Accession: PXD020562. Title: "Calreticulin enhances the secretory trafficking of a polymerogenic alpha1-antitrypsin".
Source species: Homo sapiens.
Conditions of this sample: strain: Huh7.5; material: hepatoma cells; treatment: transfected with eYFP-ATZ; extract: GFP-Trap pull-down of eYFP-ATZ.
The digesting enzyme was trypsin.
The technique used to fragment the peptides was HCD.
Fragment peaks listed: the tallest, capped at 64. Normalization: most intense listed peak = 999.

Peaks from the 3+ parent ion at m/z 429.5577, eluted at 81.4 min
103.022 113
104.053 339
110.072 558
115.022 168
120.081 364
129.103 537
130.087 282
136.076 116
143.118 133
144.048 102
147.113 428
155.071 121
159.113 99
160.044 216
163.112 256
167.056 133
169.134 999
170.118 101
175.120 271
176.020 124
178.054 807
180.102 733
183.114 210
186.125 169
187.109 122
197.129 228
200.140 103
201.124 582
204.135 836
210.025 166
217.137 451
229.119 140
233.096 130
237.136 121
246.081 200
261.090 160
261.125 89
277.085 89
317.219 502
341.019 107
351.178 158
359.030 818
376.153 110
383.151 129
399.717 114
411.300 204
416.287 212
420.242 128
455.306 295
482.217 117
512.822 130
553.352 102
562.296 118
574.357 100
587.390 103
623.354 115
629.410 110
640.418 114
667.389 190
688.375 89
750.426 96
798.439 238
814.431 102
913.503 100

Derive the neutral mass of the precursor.
Evaluating 3 × (m/z − 1.00728) gives 1285.651 Da.

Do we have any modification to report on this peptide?
Yes, the peptide has oxidation on M2.

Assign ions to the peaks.
y1 +K = 147.113, y2 +G = 204.135, y3 +L = 317.219, y3(2+) = 159.113, y4 +V = 416.287, y5 +H = 553.352, y6 +N = 667.389, y7 +M = 798.439, y7(2+) = 399.717, b2 +LM[Oxidation] = 261.125, y1-H2O = 129.103, y1-NH3 = 130.087, y2-H2O = 186.125, y2-NH3 = 187.109, b2-CH4SO = 197.129, internal NHV = 351.178, internal M[Oxidation]EV = 376.153, internal MNH = 383.151, internal VMNH = 482.217, immonium M = 104.053, immonium H = 110.072

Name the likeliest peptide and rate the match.
LM[Oxidation]EVMNHVLGK, probability 90% or LMEVM[Oxidation]NHVLGK, probability 10%
These differ only in where the modification sits.